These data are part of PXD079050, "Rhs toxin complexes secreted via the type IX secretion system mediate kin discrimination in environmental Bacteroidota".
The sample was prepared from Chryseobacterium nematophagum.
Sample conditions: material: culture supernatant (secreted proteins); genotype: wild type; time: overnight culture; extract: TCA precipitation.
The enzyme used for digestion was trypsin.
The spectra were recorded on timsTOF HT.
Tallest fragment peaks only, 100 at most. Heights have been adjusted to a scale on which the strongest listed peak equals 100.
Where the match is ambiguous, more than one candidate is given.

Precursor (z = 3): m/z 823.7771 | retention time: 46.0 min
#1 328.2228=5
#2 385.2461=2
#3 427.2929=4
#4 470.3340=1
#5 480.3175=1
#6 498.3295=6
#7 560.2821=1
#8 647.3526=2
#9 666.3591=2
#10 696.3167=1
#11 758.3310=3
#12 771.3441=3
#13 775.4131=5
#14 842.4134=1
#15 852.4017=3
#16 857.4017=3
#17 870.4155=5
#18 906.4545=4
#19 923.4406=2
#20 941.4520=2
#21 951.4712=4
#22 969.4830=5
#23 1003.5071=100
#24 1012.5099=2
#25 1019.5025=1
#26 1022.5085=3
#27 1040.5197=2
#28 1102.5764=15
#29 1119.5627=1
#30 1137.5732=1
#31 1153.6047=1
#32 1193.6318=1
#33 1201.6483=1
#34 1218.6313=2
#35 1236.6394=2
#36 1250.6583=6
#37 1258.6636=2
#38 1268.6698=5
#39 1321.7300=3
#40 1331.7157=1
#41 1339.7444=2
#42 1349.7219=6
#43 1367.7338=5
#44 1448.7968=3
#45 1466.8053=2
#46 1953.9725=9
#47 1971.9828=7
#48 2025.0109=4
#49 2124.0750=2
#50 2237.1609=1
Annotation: 647.3526 y5, 775.4131 y6, 906.4545 y7, 1003.5071 y8, 1102.5764 y9, 1201.6483 y10, 1258.6636 y11, 1971.9828 y18, 328.2228 b3, 427.2929 b4, 498.3295 b5, 1268.6698 b13, 1367.7338 b14, 1466.8053 b15, 1953.9725 y18-18, 2025.0109 y19-18, 2124.0750 y20-18, 2237.1609 y21-18, 480.3175 b5-18, 1193.6318 b12-18, 1250.6583 b13-18, 1349.7219 b14-18, 1448.7968 b15-18, 470.3340 a5, 1339.7444 a14, 758.3310 internal PMQC[+57.0215]LQ
Proposed sequence: TLIVAPQTAGC[+57.0215]VGVVPMQC[+57.0215]LQVK [fairly confident]
PTMs: carbamidomethylation on C11 and carbamidomethylation on C19 | Molecular formula: C107H185N29O31S3 | Precursor error: +5.7 ppm | Bonds covered: 10 of 22 | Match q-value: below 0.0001 | Protein match: DUF4377 domain-containing protein (D1632_09285, A0A3M7LDV6) | Species: Chryseobacterium nematophagum | Precursor neutral mass: 2468.309 Da